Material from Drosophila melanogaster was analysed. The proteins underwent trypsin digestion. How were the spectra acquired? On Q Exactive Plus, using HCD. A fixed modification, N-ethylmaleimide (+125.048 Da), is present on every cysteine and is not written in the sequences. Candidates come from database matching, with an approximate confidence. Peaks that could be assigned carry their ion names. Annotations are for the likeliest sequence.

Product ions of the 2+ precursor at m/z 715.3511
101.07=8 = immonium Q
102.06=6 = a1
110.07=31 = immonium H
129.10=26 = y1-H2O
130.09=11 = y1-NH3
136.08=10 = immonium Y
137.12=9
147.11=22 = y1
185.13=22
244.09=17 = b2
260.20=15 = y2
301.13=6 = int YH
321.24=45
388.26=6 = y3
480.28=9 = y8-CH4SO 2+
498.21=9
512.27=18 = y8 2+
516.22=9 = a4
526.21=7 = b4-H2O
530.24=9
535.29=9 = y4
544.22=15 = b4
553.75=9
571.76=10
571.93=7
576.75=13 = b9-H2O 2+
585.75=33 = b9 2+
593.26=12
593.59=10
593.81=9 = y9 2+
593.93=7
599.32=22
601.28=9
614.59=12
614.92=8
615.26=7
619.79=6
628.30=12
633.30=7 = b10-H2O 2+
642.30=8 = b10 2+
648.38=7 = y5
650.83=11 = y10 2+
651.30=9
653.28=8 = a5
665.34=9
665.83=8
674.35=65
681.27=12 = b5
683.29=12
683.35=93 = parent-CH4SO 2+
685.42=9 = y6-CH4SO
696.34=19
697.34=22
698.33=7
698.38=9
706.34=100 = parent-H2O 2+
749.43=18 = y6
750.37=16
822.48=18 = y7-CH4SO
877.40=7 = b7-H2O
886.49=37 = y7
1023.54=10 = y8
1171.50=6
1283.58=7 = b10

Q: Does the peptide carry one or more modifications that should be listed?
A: Yes. Mods: oxidation on M8.

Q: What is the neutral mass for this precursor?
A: That works out to 1428.688 Da: (m/z − 1.00728) × 2.

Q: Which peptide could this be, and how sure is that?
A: ENYHHTLM[Oxidation]QIK [high]